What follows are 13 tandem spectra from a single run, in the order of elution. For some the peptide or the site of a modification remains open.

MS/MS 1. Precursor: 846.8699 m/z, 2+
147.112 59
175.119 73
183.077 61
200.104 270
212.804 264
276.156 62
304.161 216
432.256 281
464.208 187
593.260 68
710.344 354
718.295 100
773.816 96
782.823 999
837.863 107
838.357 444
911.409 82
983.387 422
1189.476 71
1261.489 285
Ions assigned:
147.11 → y1 +K
276.16 → y2 +E
432.26 → y3 +R
710.34 → y5 +YD
200.10 → b2 +AQ
464.21 → b4 +IE(+21.98)
593.26 → b5 +E
983.39 → b9
1261.49 → b11 +YD
773.82 → b13 2+ +RE
183.08 → b2-NH3
837.86 → prec-H2O 2+
838.36 → prec-NH3 2+
Likeliest peptide: AQIEETSSDYDREK plus a sodium ion in place of a proton (+21.982 Da), site not determined
Confidence: probable
Other candidates: n/a

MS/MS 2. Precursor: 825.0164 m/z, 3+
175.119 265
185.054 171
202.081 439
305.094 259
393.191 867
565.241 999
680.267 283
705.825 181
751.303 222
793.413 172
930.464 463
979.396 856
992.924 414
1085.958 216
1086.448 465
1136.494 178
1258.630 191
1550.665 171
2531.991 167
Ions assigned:
175.12 → y1 +R
393.19 → y3 +SM
565.24 → y5 +GD
680.27 → y6 +N(+0.98)
751.30 → y7 +A
979.40 → y9 +PM
705.83 → y12 2+ +RFK
992.92 → y18 2+
1085.96 → y20 2+ +GE
1136.49 → y21 2+ +T
202.08 → b2 +SN
185.05 → b2-NH3
Likeliest peptide: SNTGEGGEESDRFKPMAN(+0.98)GDSMR
Confidence: probable
Other candidates: n/a
Calculated monoisotopic mass: 2472.0282 Da

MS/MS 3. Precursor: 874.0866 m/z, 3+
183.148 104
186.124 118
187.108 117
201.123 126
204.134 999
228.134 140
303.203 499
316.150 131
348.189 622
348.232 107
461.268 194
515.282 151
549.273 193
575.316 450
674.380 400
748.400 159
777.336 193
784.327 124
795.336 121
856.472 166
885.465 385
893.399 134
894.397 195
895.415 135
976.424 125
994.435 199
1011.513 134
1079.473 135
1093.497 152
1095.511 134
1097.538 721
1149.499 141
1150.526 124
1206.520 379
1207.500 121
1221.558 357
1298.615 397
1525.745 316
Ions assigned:
204.13 → y2 +GK
303.20 → y3 +V
748.40 → y7
885.47 → y8 +H
1097.54 → y10 +PD
549.27 → y10 2+
1298.62 → y12 +SN
1525.75 → y15 +GAV
515.28 → b5
994.44 → b9
1093.50 → b10 +V
1150.53 → b11 +G
1221.56 → b12 +A
186.12 → y2-H2O
187.11 → y2-NH3
976.42 → b9-H2O
201.12 → internal TV
228.13 → internal VGA
Likeliest peptide: KVSAEC(+57.02)M(+15.99)ATVGAVSNPDHMNTVVGK selected as M+2
Confidence: secure
Other candidates: n/a
Calculated monoisotopic mass: 2617.2298 Da

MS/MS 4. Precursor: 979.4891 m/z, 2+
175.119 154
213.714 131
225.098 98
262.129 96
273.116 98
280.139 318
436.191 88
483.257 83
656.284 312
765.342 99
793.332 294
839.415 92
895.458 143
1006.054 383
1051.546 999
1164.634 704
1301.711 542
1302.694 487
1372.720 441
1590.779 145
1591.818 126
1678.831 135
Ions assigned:
175.12 → y1 +R
895.46 → y8
1051.55 → y10 +GV
1164.63 → y11 +L
1301.71 → y12 +H
1372.72 → y13 +A
1590.78 → y15 +SM
839.42 → y16 2+ +S
280.14 → b3 +AAH
656.28 → b7
793.33 → b8 +H
262.13 → b3-H2O
436.19 → b5-H2O
765.34 → a8
225.10 → internal HS
Likeliest peptide: AAHSSMAHLGVNAVTYATR selected as M+1
Confidence: probable
Other candidates: n/a
Calculated monoisotopic mass: 1955.9636 Da

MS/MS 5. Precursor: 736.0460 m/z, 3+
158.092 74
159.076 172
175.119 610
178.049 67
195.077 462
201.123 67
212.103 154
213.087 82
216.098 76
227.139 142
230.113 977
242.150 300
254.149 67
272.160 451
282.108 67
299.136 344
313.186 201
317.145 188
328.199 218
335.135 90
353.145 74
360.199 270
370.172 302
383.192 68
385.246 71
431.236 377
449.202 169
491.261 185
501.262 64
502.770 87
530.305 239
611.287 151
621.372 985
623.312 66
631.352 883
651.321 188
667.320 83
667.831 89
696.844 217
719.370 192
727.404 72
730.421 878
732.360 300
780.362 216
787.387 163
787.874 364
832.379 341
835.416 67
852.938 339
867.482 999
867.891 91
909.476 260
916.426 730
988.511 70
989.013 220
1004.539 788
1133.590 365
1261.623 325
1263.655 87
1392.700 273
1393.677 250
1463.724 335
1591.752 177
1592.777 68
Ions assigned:
175.12 → y1 +R
360.20 → y3 +GQ
431.24 → y4 +A
530.31 → y5 +V
631.35 → y6 +T
730.42 → y7 +V
867.48 → y8 +H
1004.54 → y9 +H
502.77 → y9 2+
1133.59 → y10 +E
696.84 → y12 2+ +MQ
1463.72 → y13 +A
732.36 → y13 2+
852.94 → y15 2+ +LQ
909.48 → y16 2+ +L
988.51 → y18 2+ +SA
230.11 → b2 +TQ
317.15 → b3 +S
501.26 → b5 +AL
158.09 → y1-NH3
787.39 → y14-H2O 2+
787.87 → y14-NH3 2+
212.10 → b2-H2O
213.09 → b2-NH3
299.14 → b3-H2O
370.17 → b4-H2O
159.08 → internal SA
201.12 → internal VT
216.10 → internal QS
242.15 → internal LQ
254.15 → internal SAL-H2O
272.16 → internal SAL
313.19 → internal LQA
385.25 → internal SALL
989.01 → y18 2+ isotope
Likeliest peptide: TQSALLQAMQEHHVTVAGQR selected as M+1
Confidence: secure
Other candidates: n/a
Calculated monoisotopic mass: 2204.1120 Da

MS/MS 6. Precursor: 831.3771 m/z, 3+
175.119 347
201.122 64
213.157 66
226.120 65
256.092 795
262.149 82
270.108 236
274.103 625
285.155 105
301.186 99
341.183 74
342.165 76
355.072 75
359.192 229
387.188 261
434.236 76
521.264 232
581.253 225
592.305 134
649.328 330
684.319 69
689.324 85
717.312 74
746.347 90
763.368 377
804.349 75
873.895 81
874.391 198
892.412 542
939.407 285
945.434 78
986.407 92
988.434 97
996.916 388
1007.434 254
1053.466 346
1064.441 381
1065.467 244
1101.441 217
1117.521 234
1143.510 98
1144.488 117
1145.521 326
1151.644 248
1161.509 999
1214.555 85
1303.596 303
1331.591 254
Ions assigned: no ion series assigned
Likeliest peptide: unassigned

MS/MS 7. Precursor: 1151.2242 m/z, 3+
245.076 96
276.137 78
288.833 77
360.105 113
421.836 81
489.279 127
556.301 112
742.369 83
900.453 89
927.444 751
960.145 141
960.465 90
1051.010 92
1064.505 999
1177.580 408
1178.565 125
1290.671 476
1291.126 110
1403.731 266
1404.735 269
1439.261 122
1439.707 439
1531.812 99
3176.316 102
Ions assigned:
556.30 → y4
742.37 → y6 +GE
927.44 → y8 +GQ
1064.51 → y9 +H
1177.58 → y10 +L
1290.67 → y11 +L
1403.73 → y12 +I
1531.81 → y13 +Q
900.45 → y15 2+ +MH
1051.01 → y18 2+ +N(+0.98)AD
1291.13 → y22 2+
1439.71 → y25 2+ +PSL
245.08 → internal DE
360.11 → internal DED
1404.74 → y12 isotope
Likeliest peptide: LVDEDPSLTLEHN(+0.98)ADMHQILLHGQGEMHLR selected as M+2
Confidence: probable
Other candidates: n/a
Calculated monoisotopic mass: 3448.6504 Da

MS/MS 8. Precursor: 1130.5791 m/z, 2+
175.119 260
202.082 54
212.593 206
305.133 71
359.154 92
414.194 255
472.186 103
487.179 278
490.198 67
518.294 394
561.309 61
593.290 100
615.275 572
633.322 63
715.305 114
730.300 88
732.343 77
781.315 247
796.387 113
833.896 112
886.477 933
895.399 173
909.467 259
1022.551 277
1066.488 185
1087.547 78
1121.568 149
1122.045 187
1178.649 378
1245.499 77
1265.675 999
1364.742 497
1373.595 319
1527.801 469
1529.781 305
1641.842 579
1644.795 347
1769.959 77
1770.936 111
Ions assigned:
175.12 → y1 +R
518.29 → y4 +ETI
633.32 → y5 +D
796.39 → y6 +Y
909.47 → y7 +L
1022.55 → y8 +I
1178.65 → y10 +GV
1265.68 → y11 +S
1364.74 → y12 +V
1527.80 → y13 +Y
1641.84 → y14 +N
1769.96 → y15 +K
359.15 → b4
490.20 → b5 +M
732.34 → b7 +KN
895.40 → b8 +Y
472.19 → b5-H2O
715.31 → b7-NH3
1121.57 → prec-NH3 2+
Likeliest peptide: ATEGMKNYVSGVILYDETIR selected as M+1
Confidence: probable
Other candidates: n/a
Calculated monoisotopic mass: 2258.1253 Da

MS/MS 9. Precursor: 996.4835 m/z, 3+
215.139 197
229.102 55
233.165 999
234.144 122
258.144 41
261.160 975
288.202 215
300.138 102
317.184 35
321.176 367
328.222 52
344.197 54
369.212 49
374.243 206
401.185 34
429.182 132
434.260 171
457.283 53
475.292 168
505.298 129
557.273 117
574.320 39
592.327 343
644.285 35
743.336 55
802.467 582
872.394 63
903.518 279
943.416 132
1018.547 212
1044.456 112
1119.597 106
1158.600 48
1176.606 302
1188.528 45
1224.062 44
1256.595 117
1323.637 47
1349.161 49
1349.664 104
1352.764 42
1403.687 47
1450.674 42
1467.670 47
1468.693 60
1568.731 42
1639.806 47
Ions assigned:
234.14 → y2 +SK
321.18 → y3 +S
434.26 → y4 +L
505.30 → y5 +A
592.33 → y6 +S
802.47 → y8 +PI
903.52 → y9 +T
1018.55 → y10 +D
1119.60 → y11 +T
1176.61 → y12 +G
1323.64 → y13 +M(+15.99)
1568.73 → y16 +TGS
1639.81 → y17 +A
261.16 → b2 +FL
374.24 → b3 +L
475.29 → b4 +T
574.32 → y6-H2O
1158.60 → y12-H2O
1450.67 → y15-NH3
457.28 → b4-H2O
233.17 → a2
215.14 → internal LT
229.10 → internal PM
258.14 → internal EK
300.14 → internal PMA
328.22 → internal LLT
369.21 → internal PISA
401.19 → internal TPMA
429.18 → internal PMAE
557.27 → internal PMAEK
Likeliest peptide: FLLTPMAEKGEEATGSM(+15.99)GTDTPISALSSK selected as M+2
Confidence: probable
Other candidates: FLLTPM(+15.99)AEKGEEATGSMGTDTPISALSSK selected as M+2 [outside chance]
The peaks do not settle the modification site.
Calculated monoisotopic mass: 2984.4359 Da

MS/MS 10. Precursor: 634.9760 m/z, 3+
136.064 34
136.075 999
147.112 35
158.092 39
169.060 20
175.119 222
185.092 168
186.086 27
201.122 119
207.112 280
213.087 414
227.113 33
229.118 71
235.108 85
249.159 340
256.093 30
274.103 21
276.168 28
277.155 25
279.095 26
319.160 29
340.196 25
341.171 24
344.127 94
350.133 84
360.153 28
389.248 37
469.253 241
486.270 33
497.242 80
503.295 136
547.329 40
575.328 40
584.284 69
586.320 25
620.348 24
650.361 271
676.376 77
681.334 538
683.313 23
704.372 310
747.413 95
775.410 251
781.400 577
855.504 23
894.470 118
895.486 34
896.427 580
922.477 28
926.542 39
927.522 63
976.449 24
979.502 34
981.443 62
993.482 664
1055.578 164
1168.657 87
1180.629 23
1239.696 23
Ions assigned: no ion series assigned
Likeliest peptide: unidentified

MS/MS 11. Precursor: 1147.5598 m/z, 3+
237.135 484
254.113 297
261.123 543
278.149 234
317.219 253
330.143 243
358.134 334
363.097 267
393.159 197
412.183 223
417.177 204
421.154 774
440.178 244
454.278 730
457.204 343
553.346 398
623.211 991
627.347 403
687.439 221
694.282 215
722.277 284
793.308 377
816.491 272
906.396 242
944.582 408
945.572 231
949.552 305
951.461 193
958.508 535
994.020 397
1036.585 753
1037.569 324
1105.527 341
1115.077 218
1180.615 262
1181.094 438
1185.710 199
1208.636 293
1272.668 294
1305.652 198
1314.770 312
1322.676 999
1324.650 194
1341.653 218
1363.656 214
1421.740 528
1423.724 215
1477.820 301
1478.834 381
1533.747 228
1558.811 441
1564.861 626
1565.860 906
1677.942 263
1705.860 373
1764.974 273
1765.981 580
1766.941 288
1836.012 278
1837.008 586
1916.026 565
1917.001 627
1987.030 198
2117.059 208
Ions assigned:
317.22 → y3 +VAK
454.28 → y4 +H
553.35 → y5 +V
949.55 → y9
1036.59 → y10 +S
1208.64 → y12 +GD
1322.68 → y13 +N
1421.74 → y14 +V
1558.81 → y15 +H
1705.86 → y16 +F
1916.03 → y18 +PI
958.51 → y18 2+
1987.03 → y19 +A
994.02 → y19 2+
1115.08 → y21 2+ +IE
1180.62 → y22 2+ +M
1272.67 → y24 2+ +AL
1305.65 → y13-NH3
254.11 → b3-H2O
417.18 → b4-H2O
363.10 → internal C(+57.02)SD
421.15 → internal PYC(+57.02)
623.21 → internal PYC(+57.02)SD
Likeliest peptide: SSPYC(+57.02)SDVALMIEAPIFHVNGDSPEAVVHVAK selected as M+1
Confidence: probable
Other candidates: n/a
Calculated monoisotopic mass: 3438.6588 Da

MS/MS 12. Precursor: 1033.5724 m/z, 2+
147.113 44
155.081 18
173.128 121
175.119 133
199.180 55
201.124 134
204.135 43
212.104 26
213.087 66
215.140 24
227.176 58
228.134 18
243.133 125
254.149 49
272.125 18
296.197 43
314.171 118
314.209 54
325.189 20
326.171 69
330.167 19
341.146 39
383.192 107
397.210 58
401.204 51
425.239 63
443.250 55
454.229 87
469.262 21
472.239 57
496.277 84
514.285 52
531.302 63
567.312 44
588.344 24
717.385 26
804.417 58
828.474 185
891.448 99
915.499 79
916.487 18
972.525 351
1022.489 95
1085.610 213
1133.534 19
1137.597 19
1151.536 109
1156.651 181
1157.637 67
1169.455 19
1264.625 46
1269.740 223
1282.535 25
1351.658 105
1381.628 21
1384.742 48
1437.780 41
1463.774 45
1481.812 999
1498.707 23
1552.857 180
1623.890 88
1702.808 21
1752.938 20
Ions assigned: no ion series assigned
Likeliest peptide: unknown

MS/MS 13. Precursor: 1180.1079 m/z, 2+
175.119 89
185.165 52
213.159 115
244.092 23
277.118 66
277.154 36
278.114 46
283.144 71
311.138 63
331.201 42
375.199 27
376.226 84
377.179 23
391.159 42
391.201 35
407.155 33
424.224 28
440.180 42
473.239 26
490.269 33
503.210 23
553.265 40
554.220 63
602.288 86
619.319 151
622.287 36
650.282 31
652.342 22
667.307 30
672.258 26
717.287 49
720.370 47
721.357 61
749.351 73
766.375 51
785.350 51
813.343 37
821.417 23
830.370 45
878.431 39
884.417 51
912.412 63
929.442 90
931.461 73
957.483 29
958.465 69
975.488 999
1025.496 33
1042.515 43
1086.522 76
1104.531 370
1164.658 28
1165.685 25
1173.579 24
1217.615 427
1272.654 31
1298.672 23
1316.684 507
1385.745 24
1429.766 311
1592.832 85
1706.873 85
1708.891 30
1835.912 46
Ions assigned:
175.12 → y1 +R
375.20 → y3 +AE
619.32 → y5 +PF
720.37 → y6 +T
821.42 → y7 +T
878.43 → y8 +G
975.49 → y9 +P
1104.53 → y10 +E
1217.62 → y11 +I
1316.68 → y12 +V
1429.77 → y13 +I
1592.83 → y14 +Y
1706.87 → y15 +N
1835.91 → y16 +E
213.16 → b2 +VL
376.23 → b3 +Y
766.38 → b6 +FEN
929.44 → b7 +Y
1042.52 → b8 +I
602.29 → y5-NH3
957.48 → y9-H2O
958.47 → y9-NH3
1086.52 → y10-H2O
1298.67 → y12-H2O
749.35 → b6-NH3
912.41 → b7-NH3
1025.50 → b8-NH3
185.17 → a2
244.09 → internal EN
277.12 → internal FE
277.15 → internal LY
278.11 → internal NY
283.14 → internal YF-CO
311.14 → internal YF
391.16 → internal FEN
407.16 → internal ENY
424.22 → internal LYF
440.18 → internal YFE
490.27 → internal NYIV
553.27 → internal LYFE
554.22 → internal YFEN
Likeliest peptide: VLYFENYIVIEPGTTPFAER selected as M+1
Confidence: secure
Other candidates: n/a
Calculated monoisotopic mass: 2357.1943 Da

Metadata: Sample from Hyphomicrobium sp. MC8b. Digestion was done with trypsin. Measured on Q Exactive HF.